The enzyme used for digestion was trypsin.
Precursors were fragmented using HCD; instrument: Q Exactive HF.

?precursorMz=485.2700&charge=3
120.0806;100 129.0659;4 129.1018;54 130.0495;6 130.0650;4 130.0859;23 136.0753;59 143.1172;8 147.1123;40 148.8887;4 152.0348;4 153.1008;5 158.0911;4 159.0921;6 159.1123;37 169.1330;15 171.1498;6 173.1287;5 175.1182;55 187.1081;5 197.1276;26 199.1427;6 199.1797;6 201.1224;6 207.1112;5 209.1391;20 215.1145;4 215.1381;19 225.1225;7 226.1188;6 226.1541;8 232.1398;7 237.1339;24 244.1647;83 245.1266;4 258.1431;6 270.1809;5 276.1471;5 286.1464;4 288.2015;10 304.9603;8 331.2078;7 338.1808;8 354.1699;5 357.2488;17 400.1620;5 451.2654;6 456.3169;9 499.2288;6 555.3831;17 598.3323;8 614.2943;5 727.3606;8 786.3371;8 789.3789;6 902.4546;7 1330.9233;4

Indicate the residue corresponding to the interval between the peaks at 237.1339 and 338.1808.
The gap amounts to 101.0469; the matching residue is threonine (T) at residue mass 101.0477.

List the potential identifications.
HVTFEDGLVVLPK - 99%

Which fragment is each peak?
mz,ion
120.0806,immonium F
244.1647,y2
129.1018,y1-H2O
147.1123,y1
237.1339,b2
130.0859,y1-NH3
209.1391,a2
357.2488,y3
555.3831,y5
456.3169,y4
338.1808,b3
786.3371,b7
226.1541,y2-H2O
201.1224,int(VT)
199.1427,int(VV)
171.1498,int(VV-CO)
614.2943,b5
173.1287,int(VT-CO)
270.1809,int(GLV)